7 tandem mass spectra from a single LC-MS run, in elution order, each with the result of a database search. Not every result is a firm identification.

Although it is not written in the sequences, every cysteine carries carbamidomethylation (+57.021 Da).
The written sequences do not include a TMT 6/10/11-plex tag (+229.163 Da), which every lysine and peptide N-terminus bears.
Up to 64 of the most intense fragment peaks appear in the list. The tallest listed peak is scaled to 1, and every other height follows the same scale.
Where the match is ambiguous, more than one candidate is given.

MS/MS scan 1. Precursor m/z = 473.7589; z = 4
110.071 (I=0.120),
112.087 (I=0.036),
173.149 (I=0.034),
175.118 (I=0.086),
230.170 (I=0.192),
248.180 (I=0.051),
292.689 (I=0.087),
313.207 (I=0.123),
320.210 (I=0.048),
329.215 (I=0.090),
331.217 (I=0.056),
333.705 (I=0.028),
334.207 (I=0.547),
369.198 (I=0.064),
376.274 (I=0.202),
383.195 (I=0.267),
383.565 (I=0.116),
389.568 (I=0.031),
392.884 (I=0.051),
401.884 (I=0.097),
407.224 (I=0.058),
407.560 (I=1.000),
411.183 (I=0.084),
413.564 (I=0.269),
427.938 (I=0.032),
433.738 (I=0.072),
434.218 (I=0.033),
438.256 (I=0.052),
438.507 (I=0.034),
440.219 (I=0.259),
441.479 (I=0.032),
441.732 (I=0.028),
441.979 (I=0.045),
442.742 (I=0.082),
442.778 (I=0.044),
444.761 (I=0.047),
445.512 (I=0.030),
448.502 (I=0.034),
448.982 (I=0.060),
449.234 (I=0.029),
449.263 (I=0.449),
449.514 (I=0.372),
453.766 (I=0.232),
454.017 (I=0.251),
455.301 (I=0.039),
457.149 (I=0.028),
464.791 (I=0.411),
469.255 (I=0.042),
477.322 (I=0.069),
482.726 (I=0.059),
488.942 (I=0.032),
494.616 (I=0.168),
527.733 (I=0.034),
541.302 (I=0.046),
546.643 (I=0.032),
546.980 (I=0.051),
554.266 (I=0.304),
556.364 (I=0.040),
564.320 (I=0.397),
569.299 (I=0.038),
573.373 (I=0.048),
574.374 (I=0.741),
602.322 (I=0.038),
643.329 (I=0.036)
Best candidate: TPRT(+79.97)PGRQDPTK
Match confidence: 80%
Close rivals: T(+79.97)PRTPGRQDPTK (5%)
Same sequence; the site is what is uncertain.
Species: Danio rerio
Annotation, assuming the first: R-NH3 immonium = 112.087; tag ion = 230.170; b3++ = 292.689; b1+ = 331.217; b4-H3PO4++ = 334.207; y1+ = 376.274; b4++ = 383.195; b9+++ = 440.219; precursor-H3PO4++++ = 449.263; precursor-H3PO4++++ isotope = 449.514; precursor-H2O++++ = 469.255; y2+ = 477.322; int. PGRQD = 554.266; y3-H2O+ = 556.364; y8++ = 564.320; y3+ = 574.374

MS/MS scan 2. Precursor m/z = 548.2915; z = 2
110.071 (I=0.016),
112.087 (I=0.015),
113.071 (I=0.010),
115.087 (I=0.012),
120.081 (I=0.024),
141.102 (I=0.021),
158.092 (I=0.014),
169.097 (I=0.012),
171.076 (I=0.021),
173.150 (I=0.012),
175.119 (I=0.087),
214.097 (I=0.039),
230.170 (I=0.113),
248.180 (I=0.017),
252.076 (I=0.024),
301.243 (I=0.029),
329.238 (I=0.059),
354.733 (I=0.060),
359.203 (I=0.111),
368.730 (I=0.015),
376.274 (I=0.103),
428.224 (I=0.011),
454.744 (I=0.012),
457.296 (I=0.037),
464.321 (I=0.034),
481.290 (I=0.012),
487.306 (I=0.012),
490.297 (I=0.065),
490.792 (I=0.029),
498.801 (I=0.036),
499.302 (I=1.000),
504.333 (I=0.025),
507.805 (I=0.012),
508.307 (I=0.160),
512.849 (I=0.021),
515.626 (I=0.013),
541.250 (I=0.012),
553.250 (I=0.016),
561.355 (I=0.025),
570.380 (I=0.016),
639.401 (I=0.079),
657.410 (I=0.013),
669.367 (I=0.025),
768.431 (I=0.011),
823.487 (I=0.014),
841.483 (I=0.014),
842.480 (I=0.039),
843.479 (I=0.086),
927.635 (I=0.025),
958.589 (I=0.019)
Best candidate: VQLS(+79.97)PSR
Match confidence: 50%
Annotation: R-NH3 immonium = 112.087; y1-NH3+ = 158.092; y1+ = 175.119; tag ion = 230.170; a1+ = 301.243; b1+ = 329.238; y3+ = 359.203; y4-H3PO4+ = 428.224; b2+ = 457.296; precursor-H3PO4++ = 499.302; b3+ = 570.380; b4-H3PO4+ = 639.401; y6-H3PO4+ = 669.367; b6-H3PO4+ = 823.487

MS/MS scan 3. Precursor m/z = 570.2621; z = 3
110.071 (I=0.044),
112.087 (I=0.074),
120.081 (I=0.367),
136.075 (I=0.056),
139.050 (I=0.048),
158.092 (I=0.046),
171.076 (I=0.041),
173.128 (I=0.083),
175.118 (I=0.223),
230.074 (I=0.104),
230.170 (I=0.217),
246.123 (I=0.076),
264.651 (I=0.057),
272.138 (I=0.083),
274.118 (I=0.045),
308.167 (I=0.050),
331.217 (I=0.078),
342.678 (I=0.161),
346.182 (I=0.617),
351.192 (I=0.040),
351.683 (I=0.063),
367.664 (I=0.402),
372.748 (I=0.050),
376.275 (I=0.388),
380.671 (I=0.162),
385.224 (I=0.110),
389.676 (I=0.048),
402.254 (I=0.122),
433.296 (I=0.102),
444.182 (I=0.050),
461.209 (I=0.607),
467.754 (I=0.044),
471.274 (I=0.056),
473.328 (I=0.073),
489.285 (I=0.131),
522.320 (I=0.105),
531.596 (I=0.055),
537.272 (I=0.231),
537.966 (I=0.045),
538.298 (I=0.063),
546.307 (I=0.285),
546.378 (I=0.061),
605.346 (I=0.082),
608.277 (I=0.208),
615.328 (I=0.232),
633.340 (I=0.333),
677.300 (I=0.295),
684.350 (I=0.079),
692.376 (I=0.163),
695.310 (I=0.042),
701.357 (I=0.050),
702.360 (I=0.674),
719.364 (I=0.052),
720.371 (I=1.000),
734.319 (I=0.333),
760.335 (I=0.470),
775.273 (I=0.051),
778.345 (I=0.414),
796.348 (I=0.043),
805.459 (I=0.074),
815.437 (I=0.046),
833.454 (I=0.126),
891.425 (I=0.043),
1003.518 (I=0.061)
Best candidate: TASGSSITS(+79.97)FDGNR
Match confidence: 98%
Explained intensity: 63%; Species: Danio rerio
Annotation: R-NH3 immonium = 112.087; F immonium = 120.081; y1-NH3+ = 158.092; y1+ = 175.118; tag ion = 230.170; b1+ = 331.217; y3+ = 346.182; y7-H3PO4++ = 389.676; b2+ = 402.254; y4-NH3+ = 444.182; y4+ = 461.209; b3-H2O+ = 471.274; b3+ = 489.285; b4+ = 546.307; a5+ = 605.346; y5+ = 608.277; b5-H2O+ = 615.328; b5+ = 633.340; y6-H3PO4+ = 677.300; a6+ = 692.376; b6-H2O+ = 702.360; b6+ = 720.371; y6+ = 775.273; y7-H3PO4+ = 778.345; a7+ = 805.459; b7-H2O+ = 815.437; b7+ = 833.454; y8-H3PO4+ = 891.425; b9-H3PO4+ = 1003.518

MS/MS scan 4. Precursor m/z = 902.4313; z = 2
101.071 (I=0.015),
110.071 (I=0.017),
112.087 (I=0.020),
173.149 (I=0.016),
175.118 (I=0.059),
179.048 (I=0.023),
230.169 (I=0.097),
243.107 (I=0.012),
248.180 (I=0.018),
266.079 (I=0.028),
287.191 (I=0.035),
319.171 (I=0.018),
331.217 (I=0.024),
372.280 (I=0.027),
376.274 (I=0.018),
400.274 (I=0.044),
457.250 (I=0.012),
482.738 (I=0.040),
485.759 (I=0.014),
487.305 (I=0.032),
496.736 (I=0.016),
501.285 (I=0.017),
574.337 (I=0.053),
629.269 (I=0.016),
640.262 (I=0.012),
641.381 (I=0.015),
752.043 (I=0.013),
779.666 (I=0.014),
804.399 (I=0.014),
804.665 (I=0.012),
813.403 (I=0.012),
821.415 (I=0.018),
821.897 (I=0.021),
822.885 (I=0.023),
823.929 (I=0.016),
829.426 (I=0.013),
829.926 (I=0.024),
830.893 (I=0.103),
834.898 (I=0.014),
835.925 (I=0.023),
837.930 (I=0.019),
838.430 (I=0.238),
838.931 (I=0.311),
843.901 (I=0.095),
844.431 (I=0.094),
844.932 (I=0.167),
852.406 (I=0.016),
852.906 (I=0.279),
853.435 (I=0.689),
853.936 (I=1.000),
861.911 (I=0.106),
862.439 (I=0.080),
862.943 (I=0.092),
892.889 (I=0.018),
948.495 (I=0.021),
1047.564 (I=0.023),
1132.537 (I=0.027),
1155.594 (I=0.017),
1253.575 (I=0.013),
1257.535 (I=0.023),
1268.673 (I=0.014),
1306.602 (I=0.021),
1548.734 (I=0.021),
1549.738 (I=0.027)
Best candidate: GISSPYNVS(+79.97)SGPSSR
Match confidence: 30%
Close rivals: GISSPYNVSS(+79.97)GPSSR (30%); GISSPYNVSSGPSS(+79.97)R (20%); GISSPYNVSSGPS(+79.97)SR (20%)
Same sequence; the site is what is uncertain.
Species: Danio rerio
Annotation, assuming the first: R-NH3 immonium = 112.087; y1+ = 175.118; tag ion = 230.169; b1+ = 287.191; a2+ = 372.280; b2+ = 400.274; b3+ = 487.305; b4+ = 574.337; precursor-H3PO4++ = 853.435; precursor-H3PO4++ isotope = 853.936; b7+ = 948.495; b8+ = 1047.564; y11-H3PO4+ = 1132.537; y13-H3PO4+ = 1306.602

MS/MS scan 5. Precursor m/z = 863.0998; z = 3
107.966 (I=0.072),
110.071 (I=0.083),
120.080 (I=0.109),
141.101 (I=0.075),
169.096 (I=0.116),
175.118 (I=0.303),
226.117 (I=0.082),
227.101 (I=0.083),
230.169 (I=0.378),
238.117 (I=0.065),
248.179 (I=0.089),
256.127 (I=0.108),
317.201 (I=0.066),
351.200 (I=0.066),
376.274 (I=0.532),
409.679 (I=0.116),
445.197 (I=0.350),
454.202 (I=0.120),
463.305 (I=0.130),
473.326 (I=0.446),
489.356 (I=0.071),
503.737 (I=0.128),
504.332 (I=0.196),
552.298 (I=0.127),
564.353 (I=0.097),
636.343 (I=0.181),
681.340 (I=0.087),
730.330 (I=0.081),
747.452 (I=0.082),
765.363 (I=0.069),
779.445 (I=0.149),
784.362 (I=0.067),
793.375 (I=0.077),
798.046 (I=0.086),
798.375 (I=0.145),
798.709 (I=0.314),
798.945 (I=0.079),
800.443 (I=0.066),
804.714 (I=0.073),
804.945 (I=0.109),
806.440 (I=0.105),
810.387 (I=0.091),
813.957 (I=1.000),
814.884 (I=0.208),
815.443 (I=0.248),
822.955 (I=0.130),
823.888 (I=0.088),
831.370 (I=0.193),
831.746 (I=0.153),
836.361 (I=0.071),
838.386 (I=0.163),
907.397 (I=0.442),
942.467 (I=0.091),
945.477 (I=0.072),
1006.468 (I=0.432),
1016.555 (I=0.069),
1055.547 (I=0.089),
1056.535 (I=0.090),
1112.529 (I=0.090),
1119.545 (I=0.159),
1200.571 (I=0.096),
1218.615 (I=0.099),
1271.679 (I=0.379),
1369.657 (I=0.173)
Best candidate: M(+15.99)ADDGTAVIVPASPAS(+79.97)PHTGVLR
Match confidence: 85%
Close rivals: M(+15.99)ADDGTAVIVPAS(+79.97)PASPHTGVLR (5%)
Same sequence; the site is what is uncertain.
Explained intensity: 33%; Species: Danio rerio
Annotation, assuming the first: H immonium = 110.071; y1+ = 175.118; tag ion = 230.169; int. PAS-H2O = 238.117; int. PAS = 256.127; y11-H3PO4++ = 552.298; y13-H3PO4++ = 636.343; y7+ = 779.445; b6+ = 836.361; b7+ = 907.397; b8-CH4SO+ = 942.467; b8+ = 1006.468; y10-H3PO4+ = 1016.555; b9-CH4SO+ = 1055.547; b9+ = 1119.545; b10+ = 1218.615; y13-H3PO4+ = 1271.679; y13+ = 1369.657

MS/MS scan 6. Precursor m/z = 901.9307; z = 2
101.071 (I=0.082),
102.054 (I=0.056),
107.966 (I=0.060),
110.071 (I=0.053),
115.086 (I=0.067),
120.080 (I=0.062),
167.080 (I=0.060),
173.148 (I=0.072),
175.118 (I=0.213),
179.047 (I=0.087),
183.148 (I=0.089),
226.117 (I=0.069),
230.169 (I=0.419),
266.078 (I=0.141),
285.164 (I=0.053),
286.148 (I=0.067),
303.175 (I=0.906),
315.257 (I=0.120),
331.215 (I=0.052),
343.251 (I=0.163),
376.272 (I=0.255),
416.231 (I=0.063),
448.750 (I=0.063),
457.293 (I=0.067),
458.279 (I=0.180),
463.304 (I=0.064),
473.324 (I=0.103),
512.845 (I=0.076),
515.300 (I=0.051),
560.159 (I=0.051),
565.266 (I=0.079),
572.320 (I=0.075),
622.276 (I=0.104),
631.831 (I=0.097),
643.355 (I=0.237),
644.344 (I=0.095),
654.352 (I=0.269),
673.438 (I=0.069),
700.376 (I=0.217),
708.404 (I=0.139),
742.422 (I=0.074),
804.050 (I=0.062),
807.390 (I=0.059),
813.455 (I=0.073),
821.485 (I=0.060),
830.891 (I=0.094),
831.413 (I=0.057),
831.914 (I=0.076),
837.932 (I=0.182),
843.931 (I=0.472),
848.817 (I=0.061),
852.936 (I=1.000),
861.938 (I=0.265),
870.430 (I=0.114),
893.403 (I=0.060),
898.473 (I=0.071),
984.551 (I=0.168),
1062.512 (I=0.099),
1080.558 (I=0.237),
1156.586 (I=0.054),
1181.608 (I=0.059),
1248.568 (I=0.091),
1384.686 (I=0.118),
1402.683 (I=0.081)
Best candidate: INADVSS(+79.97)LEFDQR
Match confidence: 65%
Close rivals: INADVS(+79.97)SLEFDQR (35%)
Same sequence; the site is what is uncertain.
Species: Danio rerio
Annotation, assuming the first: Q immonium = 101.071; E immonium = 102.054; F immonium = 120.080; y1+ = 175.118; tag ion = 230.169; y2-H2O+ = 285.164; y2-NH3+ = 286.148; y2+ = 303.175; a1+ = 315.257; b1+ = 343.251; b2+ = 457.293; y4+ = 565.266; b4+ = 643.355; b5+ = 742.422; y6+ = 807.390; precursor-H3PO4++ = 852.936; precursor-NH3++ = 893.403; b7-H3PO4+ = 898.473; y9-H3PO4+ = 1062.512; y11-H3PO4+ = 1248.568; b11-H3PO4+ = 1402.683

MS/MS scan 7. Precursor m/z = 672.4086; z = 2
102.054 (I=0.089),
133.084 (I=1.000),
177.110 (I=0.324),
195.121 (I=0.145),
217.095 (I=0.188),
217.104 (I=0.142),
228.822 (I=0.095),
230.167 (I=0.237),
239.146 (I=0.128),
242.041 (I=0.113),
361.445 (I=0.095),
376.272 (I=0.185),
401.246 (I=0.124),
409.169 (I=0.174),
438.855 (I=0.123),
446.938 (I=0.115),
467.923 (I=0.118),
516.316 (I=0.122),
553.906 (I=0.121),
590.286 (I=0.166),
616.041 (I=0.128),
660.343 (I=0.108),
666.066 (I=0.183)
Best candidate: not identified

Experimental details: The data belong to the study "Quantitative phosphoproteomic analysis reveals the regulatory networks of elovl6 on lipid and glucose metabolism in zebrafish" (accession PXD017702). The biological source of the sample is Danio rerio. Conditions of this sample: material: liver; extract: IMAC phosphopeptide enrichment; tmt mix: wild type and elovl6 knockout livers. Protein cleavage by trypsin. Precursors were fragmented using HCD; instrument: Q Exactive Plus.